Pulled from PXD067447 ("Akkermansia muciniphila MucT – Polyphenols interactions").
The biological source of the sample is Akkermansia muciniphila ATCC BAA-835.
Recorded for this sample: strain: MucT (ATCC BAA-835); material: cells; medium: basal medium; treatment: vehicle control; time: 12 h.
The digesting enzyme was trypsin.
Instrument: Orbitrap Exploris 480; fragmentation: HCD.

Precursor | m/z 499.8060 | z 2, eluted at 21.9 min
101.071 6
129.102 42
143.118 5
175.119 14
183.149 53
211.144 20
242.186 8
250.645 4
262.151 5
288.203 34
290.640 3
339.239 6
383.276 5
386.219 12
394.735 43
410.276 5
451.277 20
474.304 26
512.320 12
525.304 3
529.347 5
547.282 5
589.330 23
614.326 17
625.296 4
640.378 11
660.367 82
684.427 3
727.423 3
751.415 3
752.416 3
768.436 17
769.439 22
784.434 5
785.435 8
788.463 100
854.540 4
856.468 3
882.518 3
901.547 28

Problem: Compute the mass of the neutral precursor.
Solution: 997.597 Da, obtained as 2 × (m/z − 1.00728).

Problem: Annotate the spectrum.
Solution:
- 175.12: y1
- 474.30: y4
- 589.33: y5
- 660.37: y6
- 788.46: y7
- 394.74: y7++
- 901.55: y8
- 451.28: y8++
- 211.14: b2
- 339.24: b3
- 410.28: b4
- 525.30: b5
- 386.22: y7-NH3++
- 183.15: a2
- 242.19: internal LK

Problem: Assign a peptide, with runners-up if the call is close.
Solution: {"PLKADSIVR": 0.99}

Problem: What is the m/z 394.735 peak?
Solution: The identity of the m/z 394.735 peak is y7++: the last 7 residues (KADSIVR), charge 2+.

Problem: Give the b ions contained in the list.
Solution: b2, b3, b4 and b5.